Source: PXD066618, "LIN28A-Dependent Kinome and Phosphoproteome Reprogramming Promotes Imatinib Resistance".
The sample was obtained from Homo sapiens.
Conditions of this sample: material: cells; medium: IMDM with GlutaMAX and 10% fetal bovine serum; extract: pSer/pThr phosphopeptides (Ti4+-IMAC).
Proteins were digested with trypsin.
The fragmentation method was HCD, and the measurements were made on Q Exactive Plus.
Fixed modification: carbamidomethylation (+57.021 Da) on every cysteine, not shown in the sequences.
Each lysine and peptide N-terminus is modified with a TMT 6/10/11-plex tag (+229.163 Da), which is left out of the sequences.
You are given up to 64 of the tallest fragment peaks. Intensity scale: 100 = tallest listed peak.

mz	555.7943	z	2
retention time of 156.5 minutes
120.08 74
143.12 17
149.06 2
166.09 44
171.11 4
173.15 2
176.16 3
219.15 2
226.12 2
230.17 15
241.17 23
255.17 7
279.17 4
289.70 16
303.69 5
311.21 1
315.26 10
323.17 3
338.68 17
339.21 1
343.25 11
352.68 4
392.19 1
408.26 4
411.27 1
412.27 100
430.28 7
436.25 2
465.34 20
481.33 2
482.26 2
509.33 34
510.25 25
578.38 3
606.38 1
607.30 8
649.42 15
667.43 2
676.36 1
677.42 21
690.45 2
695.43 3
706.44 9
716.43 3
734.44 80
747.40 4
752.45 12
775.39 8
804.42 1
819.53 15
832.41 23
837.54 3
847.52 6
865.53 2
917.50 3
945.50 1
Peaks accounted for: 166.09: y1+ +F, 279.17: y2+ +L, 343.25: b1+ +L, 510.25: b2+ +S(+79.97), 607.30: b3+ +P, 775.39: b5+ +PA, 832.41: b6+ +G, 945.50: b7+ +L, 412.27: b2-H3PO4+, 509.33: b3-H3PO4+, 606.38: b4-H3PO4+, 677.42: b5-H3PO4+, 734.44: b6-H3PO4+, 847.52: b7-H3PO4+, 315.26: a1+, 482.26: a2+, 747.40: a5+, 804.42: a6+, 917.50: a7+, 143.12: int. GL-CO, 171.11: int. GL, 226.12: int. PAG, 323.17: int. PPAG, 436.25: int. PPAGL, 120.08: F immonium, 230.17: intact tag
Assignment: LS(+79.97)PPAGLF
Match probability: 0.99
Error: +1.4 ppm; Share of listed intensity explained: 73%; Bonds covered: 6 of 7; Protein's organism: Homo sapiens; Neutral mass: 1109.574 Da; Residues whose order the peaks leave open: P4-A5